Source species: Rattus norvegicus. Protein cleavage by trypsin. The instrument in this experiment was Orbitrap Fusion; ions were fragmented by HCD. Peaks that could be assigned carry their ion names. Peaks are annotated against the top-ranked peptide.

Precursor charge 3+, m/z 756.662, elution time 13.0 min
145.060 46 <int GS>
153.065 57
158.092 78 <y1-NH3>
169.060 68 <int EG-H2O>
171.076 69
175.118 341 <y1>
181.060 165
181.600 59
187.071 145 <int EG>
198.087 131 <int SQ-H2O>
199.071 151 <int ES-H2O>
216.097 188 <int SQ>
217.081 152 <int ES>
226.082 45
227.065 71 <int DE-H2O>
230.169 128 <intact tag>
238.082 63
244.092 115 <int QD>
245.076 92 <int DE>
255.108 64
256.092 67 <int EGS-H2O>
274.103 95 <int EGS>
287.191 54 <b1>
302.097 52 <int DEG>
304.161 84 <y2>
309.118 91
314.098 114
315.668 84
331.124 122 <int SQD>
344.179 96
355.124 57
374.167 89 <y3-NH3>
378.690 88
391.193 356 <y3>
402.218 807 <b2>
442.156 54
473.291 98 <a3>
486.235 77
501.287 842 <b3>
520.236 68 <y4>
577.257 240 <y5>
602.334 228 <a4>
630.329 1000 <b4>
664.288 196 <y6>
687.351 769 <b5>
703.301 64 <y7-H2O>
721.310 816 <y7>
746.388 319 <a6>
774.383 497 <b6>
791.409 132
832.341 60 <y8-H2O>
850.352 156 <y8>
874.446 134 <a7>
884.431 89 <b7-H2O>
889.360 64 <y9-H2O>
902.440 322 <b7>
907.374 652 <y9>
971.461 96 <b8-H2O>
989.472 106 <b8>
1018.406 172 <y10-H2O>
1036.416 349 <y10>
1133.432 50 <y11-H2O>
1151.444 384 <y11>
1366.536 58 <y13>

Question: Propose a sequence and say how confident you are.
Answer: (+229.16)-GDVEGSQSQDEGEGSGESER - 99%

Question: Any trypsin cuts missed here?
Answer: The peptide contains none.

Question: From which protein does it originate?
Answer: Structural maintenance of chromosomes protein 3 (Smc3, P97690), residues 1060 to 1079.

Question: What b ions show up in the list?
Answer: b1, b2, b3, b4, b5, b6, b7 and b8.

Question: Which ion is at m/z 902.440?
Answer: The peak at m/z 902.440 is assigned to b7, which represents the first 7 residues (GDVEGSQ), charge 1+.